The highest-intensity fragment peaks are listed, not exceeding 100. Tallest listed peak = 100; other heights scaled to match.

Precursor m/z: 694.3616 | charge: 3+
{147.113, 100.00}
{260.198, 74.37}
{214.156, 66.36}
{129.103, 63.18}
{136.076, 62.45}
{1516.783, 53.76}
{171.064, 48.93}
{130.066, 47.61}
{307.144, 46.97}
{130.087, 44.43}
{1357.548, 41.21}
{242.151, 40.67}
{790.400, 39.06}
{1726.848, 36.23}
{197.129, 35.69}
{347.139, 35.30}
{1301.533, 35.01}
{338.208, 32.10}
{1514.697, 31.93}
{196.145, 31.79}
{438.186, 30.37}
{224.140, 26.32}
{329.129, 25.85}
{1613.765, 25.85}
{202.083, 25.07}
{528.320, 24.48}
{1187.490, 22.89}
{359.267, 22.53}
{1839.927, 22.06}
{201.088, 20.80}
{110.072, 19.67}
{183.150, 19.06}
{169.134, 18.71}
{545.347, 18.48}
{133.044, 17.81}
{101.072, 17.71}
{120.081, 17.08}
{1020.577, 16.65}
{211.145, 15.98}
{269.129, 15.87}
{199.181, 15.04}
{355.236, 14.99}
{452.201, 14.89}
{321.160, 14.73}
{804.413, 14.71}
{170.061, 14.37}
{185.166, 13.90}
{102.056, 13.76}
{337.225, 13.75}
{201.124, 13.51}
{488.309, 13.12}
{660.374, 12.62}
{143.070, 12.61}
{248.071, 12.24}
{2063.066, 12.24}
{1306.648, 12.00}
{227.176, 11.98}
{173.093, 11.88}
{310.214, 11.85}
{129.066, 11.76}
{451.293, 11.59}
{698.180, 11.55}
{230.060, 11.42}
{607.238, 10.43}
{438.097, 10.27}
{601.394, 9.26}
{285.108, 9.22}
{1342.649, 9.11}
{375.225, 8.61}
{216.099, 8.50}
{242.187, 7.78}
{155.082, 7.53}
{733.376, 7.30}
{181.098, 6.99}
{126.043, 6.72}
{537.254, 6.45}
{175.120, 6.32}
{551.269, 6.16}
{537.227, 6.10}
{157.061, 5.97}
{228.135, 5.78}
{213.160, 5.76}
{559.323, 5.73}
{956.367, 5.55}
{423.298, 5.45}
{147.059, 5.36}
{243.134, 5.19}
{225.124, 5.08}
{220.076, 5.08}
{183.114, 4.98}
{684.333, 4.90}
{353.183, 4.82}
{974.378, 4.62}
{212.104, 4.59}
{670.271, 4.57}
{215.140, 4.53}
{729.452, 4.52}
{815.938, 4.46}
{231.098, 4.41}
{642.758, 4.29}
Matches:
1. QLILVGDHC[Propionamide]QLGPVVMC[Carbamidomethyl]K	70%
Peak identities:
y1 147.11
y2 307.14
y3 438.19
y4 537.25
y4^2 269.13
y6 733.38
y7 790.40
y11 1342.65
y13 1514.70
y14 1613.77
y15 1726.85
y16 1839.93
b2 242.15
b3 355.24
y1-H2O 129.10
y1-NH3 130.09
b2-H2O 224.14
b2-NH3 225.12
b3-H2O 337.23
b3-NH3 338.21
b4-NH3 451.29
a1 101.07
a2 214.16
imm H 110.07
imm C(cam) 133.04

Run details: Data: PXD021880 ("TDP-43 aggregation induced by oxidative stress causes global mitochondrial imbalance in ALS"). Derived from Mus musculus. Cleavage enzyme: trypsin. Mass spectrometer used: Q Exactive HF. Multiply charged fragments may be listed at their singly charged m/z, since the data were charge-deconvoluted.